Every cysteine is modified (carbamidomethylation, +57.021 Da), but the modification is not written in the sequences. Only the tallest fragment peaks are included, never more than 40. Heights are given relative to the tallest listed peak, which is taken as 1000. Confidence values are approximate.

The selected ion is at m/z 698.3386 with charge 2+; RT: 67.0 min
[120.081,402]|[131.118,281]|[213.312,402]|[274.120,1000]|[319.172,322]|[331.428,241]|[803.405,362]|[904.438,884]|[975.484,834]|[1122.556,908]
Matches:
#1 LCFATLQAGDGSR | very likely, 90%
Elemental formula: C58H94N18O20S
Precursor error: +1.0 ppm
Share of listed intensity explained: 84%
Bond coverage: 5 of 12
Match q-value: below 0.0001
Source protein: Lysine--tRNA ligase (lysS, A0ACD4B866)
Order not fixed by the main ion series: L1-C2, L6-D10, G11-R13
Peak labels:
274.120,b2
1122.556,y11
904.438,y9
975.484,y10
120.081,immonium F
803.405,y8
319.172,y3

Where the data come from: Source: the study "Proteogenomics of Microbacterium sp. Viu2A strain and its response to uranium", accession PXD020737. The sample under study is from Microbacterium sp. Conditions of this sample: strain: Viu2A. The digest was prepared with trypsin. The measurements were made on Q Exactive HF.